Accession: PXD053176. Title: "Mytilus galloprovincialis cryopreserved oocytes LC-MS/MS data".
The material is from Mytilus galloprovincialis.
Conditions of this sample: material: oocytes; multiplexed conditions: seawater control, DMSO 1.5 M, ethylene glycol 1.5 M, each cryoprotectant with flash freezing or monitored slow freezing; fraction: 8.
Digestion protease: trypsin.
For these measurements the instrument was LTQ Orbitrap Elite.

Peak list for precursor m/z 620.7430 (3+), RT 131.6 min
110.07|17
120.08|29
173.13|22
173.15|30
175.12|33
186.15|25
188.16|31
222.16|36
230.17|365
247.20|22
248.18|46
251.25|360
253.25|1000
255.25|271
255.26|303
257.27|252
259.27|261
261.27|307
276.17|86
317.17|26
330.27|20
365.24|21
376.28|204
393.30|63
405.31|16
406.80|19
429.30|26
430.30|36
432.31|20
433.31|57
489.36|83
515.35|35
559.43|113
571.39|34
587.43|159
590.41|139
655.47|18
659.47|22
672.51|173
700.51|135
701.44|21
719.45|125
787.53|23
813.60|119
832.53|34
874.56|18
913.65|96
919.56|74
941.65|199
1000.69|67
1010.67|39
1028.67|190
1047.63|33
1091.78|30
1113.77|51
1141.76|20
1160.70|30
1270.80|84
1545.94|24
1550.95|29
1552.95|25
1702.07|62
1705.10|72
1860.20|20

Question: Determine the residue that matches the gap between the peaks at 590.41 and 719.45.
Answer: Peak-to-peak difference 129.04; matches glutamate (E), residue mass 129.04.

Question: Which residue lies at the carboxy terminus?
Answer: Lysine, K.

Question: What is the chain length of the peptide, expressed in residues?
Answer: 10 residues.

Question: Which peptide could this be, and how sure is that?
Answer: (+229.16)-K(+229.16)ILQSLETLK(+229.16) (high, 99%)

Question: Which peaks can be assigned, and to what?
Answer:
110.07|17 none
120.08|29 none
173.13|22 none
173.15|30 none
175.12|33 none
186.15|25 none
188.16|31 none
222.16|36 none
230.17|365 whole tag
247.20|22 none
248.18|46 none
251.25|360 none
253.25|1000 none
255.25|271 none
255.26|303 none
257.27|252 none
259.27|261 none
261.27|307 none
276.17|86 none
317.17|26 none
330.27|20 none
365.24|21 none
376.28|204 y1+
393.30|63 none
405.31|16 none
406.80|19 none
429.30|26 none
430.30|36 none
432.31|20 none
433.31|57 none
489.36|83 y2+
515.35|35 none
559.43|113 a1+
571.39|34 b6++
587.43|159 b1+
590.41|139 y3+
655.47|18 none
659.47|22 none
672.51|173 a2+
700.51|135 b2+
701.44|21 y4-H2O+
719.45|125 y4+
787.53|23 none
813.60|119 b3+
832.53|34 y5+
874.56|18 none
913.65|96 none
919.56|74 y6+
941.65|199 b4+
1000.69|67 none
1010.67|39 b5-H2O+
1028.67|190 none
1047.63|33 y7+
1091.78|30 none
1113.77|51 none
1141.76|20 none
1160.70|30 none
1270.80|84 none
1545.94|24 none
1550.95|29 none
1552.95|25 none
1702.07|62 none
1705.10|72 none
1860.20|20 precursor+